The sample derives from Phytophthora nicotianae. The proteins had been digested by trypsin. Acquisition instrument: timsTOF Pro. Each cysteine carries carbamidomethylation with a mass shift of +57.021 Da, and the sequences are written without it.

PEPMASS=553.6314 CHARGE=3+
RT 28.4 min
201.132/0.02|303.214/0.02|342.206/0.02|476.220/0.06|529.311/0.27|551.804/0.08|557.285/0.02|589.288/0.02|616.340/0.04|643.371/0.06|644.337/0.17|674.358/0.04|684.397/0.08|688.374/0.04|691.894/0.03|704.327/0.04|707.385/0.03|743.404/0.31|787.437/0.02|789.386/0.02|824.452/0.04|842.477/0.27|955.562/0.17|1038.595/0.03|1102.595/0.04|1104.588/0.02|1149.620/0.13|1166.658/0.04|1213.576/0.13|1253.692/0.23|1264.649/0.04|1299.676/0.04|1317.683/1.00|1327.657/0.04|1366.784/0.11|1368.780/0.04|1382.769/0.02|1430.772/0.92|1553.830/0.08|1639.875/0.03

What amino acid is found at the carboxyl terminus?
Arginine [R].

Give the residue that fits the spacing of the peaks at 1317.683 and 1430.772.
A residue mass of 113.084, that of leucine or isoleucine (L/I), matches the observed gap of 113.089.

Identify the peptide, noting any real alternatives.
DLISQM(ox)LVVDPEKR (prob. 99%)

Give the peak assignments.
303.21 = y2 | 342.21 = b3 | 476.22 = int. ISQM(ox) | 529.31 = y4 | 551.80 = y9²⁺ | 557.29 = b5 | 644.34 = y5 | 704.33 = b6 | 707.39 = y12-NH3²⁺ | 743.40 = y6 | 824.45 = y7-H2O | 842.48 = y7 | 955.56 = y8 | 1038.60 = y9-CH4SO | 1102.60 = y9 | 1166.66 = y10-CH4SO | 1253.69 = y11-CH4SO | 1299.68 = y11-H2O | 1317.68 = y11 | 1430.77 = y12

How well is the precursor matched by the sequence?
Since the calculated m/z is 553.6309, the error works out to +0.9 ppm.

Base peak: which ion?
Ion: y11. m/z: 1317.683. Corresponds to the last 11 residues (SQMLVVDPEKR), charge 1+.

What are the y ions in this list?
y2, y4, y5, y6, y7, y8, y9, y11 and y12.